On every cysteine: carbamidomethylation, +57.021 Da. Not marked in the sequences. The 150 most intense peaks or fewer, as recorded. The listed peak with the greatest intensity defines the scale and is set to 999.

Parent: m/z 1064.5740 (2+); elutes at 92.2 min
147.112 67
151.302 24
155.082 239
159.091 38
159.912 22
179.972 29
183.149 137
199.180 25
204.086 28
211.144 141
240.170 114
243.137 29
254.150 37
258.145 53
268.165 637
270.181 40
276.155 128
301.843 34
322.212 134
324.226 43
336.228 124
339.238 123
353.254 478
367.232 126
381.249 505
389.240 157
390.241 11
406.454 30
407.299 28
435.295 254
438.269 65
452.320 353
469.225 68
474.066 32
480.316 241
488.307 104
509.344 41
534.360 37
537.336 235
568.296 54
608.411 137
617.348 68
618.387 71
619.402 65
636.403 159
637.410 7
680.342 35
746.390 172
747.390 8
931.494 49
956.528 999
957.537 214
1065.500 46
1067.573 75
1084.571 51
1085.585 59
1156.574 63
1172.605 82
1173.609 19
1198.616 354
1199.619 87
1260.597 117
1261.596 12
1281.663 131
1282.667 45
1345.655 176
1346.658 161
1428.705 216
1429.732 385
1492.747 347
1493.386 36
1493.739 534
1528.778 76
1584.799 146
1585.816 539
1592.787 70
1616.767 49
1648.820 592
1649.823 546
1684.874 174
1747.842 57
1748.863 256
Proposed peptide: GPLLVGVFM[+15.9949]NQPIEEVLEK
Confidence in the match: 0.99
PTMs: oxidation on M9; Matched intensity: 71%; Protein match: Uncharacterized protein (SMACR_02229, A0A8S8ZSZ6); Residues: 295-313; Species: Sordaria macrospora; Order taken from the database: G1-P2, P12-I13
Marked peaks:
* 147.11 = y1
* 155.08 = b2
* 183.15 = int. PL-CO
* 211.14 = int. PL
* 240.17 = a3
* 258.15 = y2-H2O
* 268.17 = b3
* 270.18 = int. LVG
* 276.16 = y2
* 324.23 = int. PLL
* 353.25 = a4
* 381.25 = b4
* 389.24 = y3
* 390.24 = y3 M+1
* 452.32 = a5
* 469.23 = int. PIEE
* 480.32 = b5
* 488.31 = y4
* 509.34 = a6
* 537.34 = b6
* 568.30 = int. PIEEV
* 608.41 = a7
* 617.35 = y5
* 618.39 = b7-H2O
* 636.40 = b7
* 637.41 = b7 M+1
* 746.39 = y6
* 747.39 = y6 M+1
* 956.53 = y8
* 957.54 = y8 M+1
* 1067.57 = y9-NH3
* 1084.57 = y9
* 1172.61 = b11
* 1173.61 = b11 M+1
* 1198.62 = y10
* 1199.62 = y10 M+1
* 1281.66 = y11-CH4SO
* 1282.67 = y11-CH4SO M+1
* 1345.66 = y11
* 1346.66 = y11 M+1
* 1492.75 = y12
* 1493.74 = y12 M+1
* 1648.82 = y14
* 1649.82 = y14 M+1

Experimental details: Sample origin: Sordaria macrospora. The sample: strain: R19027 (wild type); genotype: wild type; genome: PRJNA391581; material: mycelium; time: 7 days; medium: BMM liquid medium; method: trypsin digestion, pH 8. The proteins had been digested by trypsin.